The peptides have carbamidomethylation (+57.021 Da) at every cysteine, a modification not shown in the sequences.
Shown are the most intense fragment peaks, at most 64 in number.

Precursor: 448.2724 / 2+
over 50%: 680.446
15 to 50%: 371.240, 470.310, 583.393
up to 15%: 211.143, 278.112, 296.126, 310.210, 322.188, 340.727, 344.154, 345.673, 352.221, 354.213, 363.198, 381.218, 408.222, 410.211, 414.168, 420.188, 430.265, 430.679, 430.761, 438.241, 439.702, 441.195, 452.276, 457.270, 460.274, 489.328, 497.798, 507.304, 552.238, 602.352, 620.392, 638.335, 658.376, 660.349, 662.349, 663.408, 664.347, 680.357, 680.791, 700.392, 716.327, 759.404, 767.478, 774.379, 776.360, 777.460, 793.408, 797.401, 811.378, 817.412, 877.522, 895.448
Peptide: QSPLVPVR [50%] or QSPIVPVR [50%]
Mass alone cannot separate the I and L versions.
Precursor neutral mass: 894.530 Da
Peak labels (top candidate):
371.240  y3 +PVR
470.310  y4 +V
583.393  y5 +L
680.446  y6 +P
340.727  y6++
767.478  y7 +S
354.213  y3-NH3
296.126  b3-NH3
408.222  b4-H2O
211.143  internal-PL
310.210  internal-PLV

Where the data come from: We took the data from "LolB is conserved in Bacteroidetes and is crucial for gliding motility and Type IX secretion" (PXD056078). Sample origin: Flavobacterium johnsoniae. The digest was prepared with trypsin. The mass spectrometer was timsTOF Pro.